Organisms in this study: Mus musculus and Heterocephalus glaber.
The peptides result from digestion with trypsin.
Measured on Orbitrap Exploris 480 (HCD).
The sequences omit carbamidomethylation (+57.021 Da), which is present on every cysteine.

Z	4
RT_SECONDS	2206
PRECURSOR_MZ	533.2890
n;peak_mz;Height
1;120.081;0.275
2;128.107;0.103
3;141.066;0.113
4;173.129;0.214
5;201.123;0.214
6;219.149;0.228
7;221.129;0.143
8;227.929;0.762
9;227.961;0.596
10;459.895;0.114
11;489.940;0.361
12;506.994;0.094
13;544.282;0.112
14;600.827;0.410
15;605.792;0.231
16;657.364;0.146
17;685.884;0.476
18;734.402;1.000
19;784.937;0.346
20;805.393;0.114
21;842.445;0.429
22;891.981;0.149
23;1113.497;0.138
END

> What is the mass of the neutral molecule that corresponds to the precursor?
The value is 2129.127 Da, the product of (m/z − 1.00728) and 4.

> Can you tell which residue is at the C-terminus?
Arginine, R.

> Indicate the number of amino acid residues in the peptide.
18 residues in total.

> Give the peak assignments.
120.081 -> Imm-F, 173.129 -> a(2), 201.123 -> b(2), 489.940 -> y(12)^3+, 544.282 -> y(8)^2+, 600.827 -> y(9)^2+, 657.364 -> y(10)^2+, 685.884 -> y(11)^2+, 734.402 -> y(12)^2+, 784.937 -> y(13)^2+, 842.445 -> y(14)^2+, 891.981 -> y(15)^2+

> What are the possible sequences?
#1 VTFVDTPGIIENRKQQER: 0.99

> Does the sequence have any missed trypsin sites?
2, located after R13 and K14.